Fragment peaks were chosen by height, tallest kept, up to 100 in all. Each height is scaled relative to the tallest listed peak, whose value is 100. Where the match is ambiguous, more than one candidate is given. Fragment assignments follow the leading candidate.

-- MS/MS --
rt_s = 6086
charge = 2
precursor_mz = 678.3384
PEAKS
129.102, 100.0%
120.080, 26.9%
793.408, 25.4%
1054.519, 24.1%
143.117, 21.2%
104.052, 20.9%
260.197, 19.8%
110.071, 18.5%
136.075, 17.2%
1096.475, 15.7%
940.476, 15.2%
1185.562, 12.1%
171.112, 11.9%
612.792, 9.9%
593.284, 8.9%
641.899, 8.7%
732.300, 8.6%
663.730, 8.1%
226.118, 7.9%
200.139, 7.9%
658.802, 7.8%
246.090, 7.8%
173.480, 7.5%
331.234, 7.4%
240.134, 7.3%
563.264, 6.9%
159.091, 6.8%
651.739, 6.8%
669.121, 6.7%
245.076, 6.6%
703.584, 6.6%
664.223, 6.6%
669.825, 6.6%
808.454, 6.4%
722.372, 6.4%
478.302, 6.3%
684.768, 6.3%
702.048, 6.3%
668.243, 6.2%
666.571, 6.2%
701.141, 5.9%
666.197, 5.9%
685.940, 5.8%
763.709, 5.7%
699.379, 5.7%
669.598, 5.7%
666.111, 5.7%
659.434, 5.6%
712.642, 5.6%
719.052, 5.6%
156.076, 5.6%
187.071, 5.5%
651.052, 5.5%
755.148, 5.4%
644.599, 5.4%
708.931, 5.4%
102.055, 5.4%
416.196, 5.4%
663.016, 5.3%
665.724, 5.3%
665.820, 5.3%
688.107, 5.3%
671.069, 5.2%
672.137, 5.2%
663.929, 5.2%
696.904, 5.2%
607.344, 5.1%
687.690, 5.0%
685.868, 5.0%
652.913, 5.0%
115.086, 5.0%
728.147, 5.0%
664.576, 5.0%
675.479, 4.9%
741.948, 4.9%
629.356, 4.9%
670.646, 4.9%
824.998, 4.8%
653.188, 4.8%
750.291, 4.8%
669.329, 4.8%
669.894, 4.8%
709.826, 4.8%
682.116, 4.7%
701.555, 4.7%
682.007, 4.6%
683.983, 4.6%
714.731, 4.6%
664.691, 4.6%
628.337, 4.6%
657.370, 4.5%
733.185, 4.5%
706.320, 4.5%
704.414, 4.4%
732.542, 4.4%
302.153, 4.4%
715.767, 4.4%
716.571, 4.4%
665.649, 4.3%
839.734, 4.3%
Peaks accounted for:
m/z 102.055: immonium E
m/z 104.052: immonium M
m/z 120.080: immonium F
m/z 143.117: a2+
m/z 171.112: b2+
m/z 260.197: y2+
m/z 302.153: b3+
m/z 331.234: y3+
m/z 416.196: b4+
m/z 478.302: y4+
m/z 563.264: b5+
m/z 593.284: y10++
m/z 607.344: y5+
m/z 612.792: b11++
m/z 669.329: prec-H2O++
m/z 669.825: prec-NH3++
m/z 722.372: y6+
m/z 732.300: b7-NH3+
m/z 793.408: y7+
m/z 940.476: y8+
m/z 1054.519: y9+
m/z 1096.475: b10+
m/z 1185.562: y10+
Possible identities:
1) GLMNFADEFAKL: 0.99
Modified residues: none
Formula: C62H94N14O18S
Calculated mass: 1354.6591 Da
Precursor error: +2.3 ppm
Organism: Homo sapiens

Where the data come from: Source organism: Homo sapiens. Sample conditions: run type: fraction series; strain: SK-N-MC expressing HLA-A*02:01; material: cells; health: Ewing sarcoma; treatment: interferon gamma; dose: 100 IU/mL; time: 24 h; extract: HLA class I peptides (bb7.2 immunoprecipitation); fraction: 7. The spectra come from peptides that were not subjected to protease digestion. The fragmentation method was HCD, and the measurements were made on Orbitrap Fusion.